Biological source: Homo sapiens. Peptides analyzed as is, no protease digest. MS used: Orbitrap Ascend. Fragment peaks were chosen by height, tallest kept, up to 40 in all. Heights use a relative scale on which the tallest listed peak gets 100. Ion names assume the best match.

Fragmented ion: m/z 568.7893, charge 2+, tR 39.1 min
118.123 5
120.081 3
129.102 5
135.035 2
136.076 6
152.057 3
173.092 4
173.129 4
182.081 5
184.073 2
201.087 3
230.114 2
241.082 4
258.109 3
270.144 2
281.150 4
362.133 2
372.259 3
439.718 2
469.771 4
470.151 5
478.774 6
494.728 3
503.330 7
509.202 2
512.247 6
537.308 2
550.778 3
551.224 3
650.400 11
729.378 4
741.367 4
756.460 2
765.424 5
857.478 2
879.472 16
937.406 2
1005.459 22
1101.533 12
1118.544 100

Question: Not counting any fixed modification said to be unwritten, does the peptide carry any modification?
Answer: No reportable modification.

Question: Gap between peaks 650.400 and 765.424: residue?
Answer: The observed gap, 115.024, agrees with the residue mass of aspartate (D), 115.027.

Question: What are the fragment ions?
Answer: 120.081 [F immonium] | 230.114 [a2] | 241.082 [b2-NH3] | 258.109 [b2] | 470.151 [b4-NH3] | 494.728 [b8-NH3++] | 503.330 [y4] | 650.400 [y5] | 765.424 [y6] | 879.472 [y7]

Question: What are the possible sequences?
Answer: QENDFSKRI
P(correct): 99%

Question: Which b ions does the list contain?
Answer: b2.